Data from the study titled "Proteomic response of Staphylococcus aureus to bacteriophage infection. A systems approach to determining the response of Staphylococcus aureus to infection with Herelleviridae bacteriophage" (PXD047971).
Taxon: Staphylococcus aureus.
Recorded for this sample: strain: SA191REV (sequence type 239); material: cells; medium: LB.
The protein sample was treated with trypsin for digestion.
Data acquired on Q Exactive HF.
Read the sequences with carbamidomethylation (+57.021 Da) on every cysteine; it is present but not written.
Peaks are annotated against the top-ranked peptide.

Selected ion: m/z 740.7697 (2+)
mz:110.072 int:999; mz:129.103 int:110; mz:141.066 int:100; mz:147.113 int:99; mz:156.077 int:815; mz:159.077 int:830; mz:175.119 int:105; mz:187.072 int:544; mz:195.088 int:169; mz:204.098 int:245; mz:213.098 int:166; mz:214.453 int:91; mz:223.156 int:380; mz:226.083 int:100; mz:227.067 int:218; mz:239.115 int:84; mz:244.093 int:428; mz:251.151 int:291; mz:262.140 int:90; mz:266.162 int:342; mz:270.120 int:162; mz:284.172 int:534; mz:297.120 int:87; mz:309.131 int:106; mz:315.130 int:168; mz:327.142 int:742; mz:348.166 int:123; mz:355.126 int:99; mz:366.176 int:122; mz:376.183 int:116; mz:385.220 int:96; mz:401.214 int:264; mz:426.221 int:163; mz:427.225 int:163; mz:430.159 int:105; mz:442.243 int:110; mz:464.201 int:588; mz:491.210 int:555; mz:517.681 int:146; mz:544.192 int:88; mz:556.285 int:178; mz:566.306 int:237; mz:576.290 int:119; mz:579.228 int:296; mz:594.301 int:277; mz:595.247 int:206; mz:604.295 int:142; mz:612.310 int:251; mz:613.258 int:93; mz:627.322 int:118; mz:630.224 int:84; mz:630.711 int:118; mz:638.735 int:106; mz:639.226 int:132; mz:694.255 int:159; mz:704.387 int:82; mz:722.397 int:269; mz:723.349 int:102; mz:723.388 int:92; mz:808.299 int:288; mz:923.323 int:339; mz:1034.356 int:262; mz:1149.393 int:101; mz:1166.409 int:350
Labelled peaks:
mz,ion
110.072,imm H
156.077,y1
159.077,a2
187.072,b2
195.088,y2-H2O
213.098,y2
244.093,internal QD
270.120,y3
297.120,b3-H2O
309.131,y4-H2O
315.130,b3
327.142,y4
430.159,b4
464.201,y5
517.681,y10-NH3^2
579.228,y6
638.735,y12-H2O^2
639.226,y12-NH3^2
694.255,y7
808.299,y8
923.323,y9
1034.356,y10-NH3
1149.393,y11-NH3
1166.409,y11
Ranking:
1) DAQDQDNDDHGGGH (0.99)
Modified residues: none
Elemental formula: C55H77N21O28
Theoretical neutral mass: 1479.5247 Da
Error: +0.1 ppm
Backbone bonds with an ion: 12 of 13
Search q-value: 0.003
Protein's organism: Staphylococcus aureus
Residues whose order the peaks leave open: D1-A2